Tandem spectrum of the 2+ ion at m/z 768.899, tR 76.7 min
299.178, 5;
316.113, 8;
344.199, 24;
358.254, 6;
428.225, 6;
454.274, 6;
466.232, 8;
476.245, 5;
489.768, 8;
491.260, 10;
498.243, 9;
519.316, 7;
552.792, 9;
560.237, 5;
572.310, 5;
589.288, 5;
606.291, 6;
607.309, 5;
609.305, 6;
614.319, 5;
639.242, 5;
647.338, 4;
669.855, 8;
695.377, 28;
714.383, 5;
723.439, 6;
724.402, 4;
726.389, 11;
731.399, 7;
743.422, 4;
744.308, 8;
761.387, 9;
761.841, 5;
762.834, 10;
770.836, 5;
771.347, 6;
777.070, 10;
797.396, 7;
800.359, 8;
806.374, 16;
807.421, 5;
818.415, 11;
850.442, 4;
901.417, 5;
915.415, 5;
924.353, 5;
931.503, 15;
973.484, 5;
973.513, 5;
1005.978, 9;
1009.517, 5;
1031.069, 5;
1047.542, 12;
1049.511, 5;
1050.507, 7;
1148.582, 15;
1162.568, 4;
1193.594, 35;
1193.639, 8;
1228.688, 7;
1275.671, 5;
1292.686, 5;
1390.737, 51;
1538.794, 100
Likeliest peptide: FPVFDLSNEVLEK (prob. 99%)
Modifications: none
Monoisotopic mass: 1535.7872 Da
Cleavages seen: 9 of 12
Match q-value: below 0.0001
From protein: Coenzyme F390 synthetase-like protein (Fjoh_1040, A5FL48)
Position in protein: 169-181
Protein's organism: Flavobacterium johnsoniae
Measured neutral mass: 1535.783 Da
Explained peaks: 731.399 is y6; 818.415 is y7; 931.503 is y8; 1193.594 is y10; 1292.686 is y11; 695.377 is y12^2; 344.199 is b3; 491.260 is b4; 606.291 is b5; 1049.511 is b9; 1148.582 is b10; 1275.671 is y11-17; 572.310 is int PVFDL; 1050.507 is b9 iso1

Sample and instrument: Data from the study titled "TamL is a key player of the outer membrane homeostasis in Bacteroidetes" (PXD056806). The sample comes from Flavobacterium johnsoniae. Experimental condition: medium: CYE medium. Digestion: trypsin. Mass spectrometer used: timsTOF Pro.